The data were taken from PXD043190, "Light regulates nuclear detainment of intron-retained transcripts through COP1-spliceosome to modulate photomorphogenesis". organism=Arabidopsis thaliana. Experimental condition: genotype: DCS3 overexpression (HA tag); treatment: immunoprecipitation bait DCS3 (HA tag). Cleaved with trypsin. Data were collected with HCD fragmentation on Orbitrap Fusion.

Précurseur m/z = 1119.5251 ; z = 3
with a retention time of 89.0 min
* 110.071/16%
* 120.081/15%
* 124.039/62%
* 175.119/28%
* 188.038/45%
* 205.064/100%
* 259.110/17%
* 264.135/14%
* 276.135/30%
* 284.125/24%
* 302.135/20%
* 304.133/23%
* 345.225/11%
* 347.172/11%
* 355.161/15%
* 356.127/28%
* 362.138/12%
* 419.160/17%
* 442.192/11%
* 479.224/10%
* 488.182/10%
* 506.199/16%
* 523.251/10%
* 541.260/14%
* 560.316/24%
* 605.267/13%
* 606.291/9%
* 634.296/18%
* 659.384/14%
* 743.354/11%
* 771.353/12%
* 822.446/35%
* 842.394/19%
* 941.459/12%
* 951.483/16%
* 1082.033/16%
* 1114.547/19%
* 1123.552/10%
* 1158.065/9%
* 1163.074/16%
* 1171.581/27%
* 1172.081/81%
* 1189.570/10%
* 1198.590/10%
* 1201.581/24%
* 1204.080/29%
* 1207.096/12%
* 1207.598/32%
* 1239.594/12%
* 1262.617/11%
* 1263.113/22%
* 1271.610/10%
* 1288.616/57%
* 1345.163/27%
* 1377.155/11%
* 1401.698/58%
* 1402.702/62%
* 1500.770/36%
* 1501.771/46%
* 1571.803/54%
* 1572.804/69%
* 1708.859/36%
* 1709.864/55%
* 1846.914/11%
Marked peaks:
  175.119 y1 +R
  345.225 y3 +GL
  560.316 y5 +SQ
  659.384 y6 +V
  822.446 y7 +Y
  951.483 y8 +E
  1114.547 y9 +Y
  1201.581 y10 +S
  1288.616 y11 +S
  1401.698 y12 +L
  1500.770 y13 +V
  1571.803 y14 +A
  1708.859 y15 +H
  205.064 b2 +GM(ox)
  304.133 b3 +V
  419.160 b4 +D
  605.267 b6 +SV
  355.161 b4-CH4SO
  442.192 b5-CH4SO
  488.182 b5-H2O
  541.260 b6-CH4SO
  276.135 a3
  284.125 int. VDS-H2O
  302.135 int. VDS
  347.172 int. FQA
  362.138 int. M(ox)VD
  110.071 imm H
  120.081 imm F
  1402.702 y12+i
  1501.771 y13+i
  1572.804 y14+i
  1709.864 y15+i
Leading candidate: GM(ox)VDSVFQAPM(ox)GTGTHHAVLSSYEYVSQGLR [99%]
Molecular formula: C145H222N40O48S2 | Calculated monoisotopic mass: 3355.5602 Da | Mass error: -2.0 ppm | Intensity explained: 60% | Cleavages seen: 17 of 30 | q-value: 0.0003 | Measured neutral mass: 3355.553 Da